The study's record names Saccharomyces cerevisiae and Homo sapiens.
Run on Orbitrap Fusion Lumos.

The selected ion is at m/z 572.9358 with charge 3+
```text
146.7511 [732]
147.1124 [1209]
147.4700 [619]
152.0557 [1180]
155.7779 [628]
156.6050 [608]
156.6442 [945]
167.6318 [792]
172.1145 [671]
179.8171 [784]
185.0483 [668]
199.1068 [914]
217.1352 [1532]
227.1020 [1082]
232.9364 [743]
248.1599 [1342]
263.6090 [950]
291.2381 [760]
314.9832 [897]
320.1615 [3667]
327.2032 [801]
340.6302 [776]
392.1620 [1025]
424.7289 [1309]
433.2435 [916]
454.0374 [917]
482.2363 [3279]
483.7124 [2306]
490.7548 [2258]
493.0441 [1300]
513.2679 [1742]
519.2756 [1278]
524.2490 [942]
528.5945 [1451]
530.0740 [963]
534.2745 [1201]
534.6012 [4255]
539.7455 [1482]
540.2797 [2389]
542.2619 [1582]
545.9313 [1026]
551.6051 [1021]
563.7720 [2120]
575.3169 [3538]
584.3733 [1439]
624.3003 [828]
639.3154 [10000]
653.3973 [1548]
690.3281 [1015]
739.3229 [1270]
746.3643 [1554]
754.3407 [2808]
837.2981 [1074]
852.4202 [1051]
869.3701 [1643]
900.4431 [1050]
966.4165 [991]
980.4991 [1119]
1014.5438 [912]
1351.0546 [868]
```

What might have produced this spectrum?
KIKVDS[+79.9663]PDDPFM[+15.9949]TK (99%)

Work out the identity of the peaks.
* 147.1124 = y1
* 248.1599 = y2
* 320.1615 = y5 2+
* 327.2032 = b6-H3PO4 2+
* 392.1620 = PFM[+15.9949] internal
* 433.2435 = b8-H3PO4 2+
* 482.2363 = b8 2+
* 483.7124 = y8 2+
* 490.7548 = b9-H3PO4 2+
* 524.2490 = y4-H2O
* 539.7455 = b9 2+
* 540.2797 = precursor-H3PO4 3+
* 542.2619 = y4
* 551.6051 = precursor-CH4SO 3+
* 575.3169 = y5-CH4SO
* 584.3733 = b5
* 639.3154 = y5
* 653.3973 = b6-H3PO4
* 754.3407 = y6
* 869.3701 = y7
* 966.4165 = y8
* 980.4991 = b9-H3PO4

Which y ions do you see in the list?
y1, y2, y4, y5, y6, y7 and y8.

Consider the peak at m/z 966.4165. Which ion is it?
The identity of the m/z 966.4165 peak is y8: the last 8 residues (PDDPFMTK), charge 1+.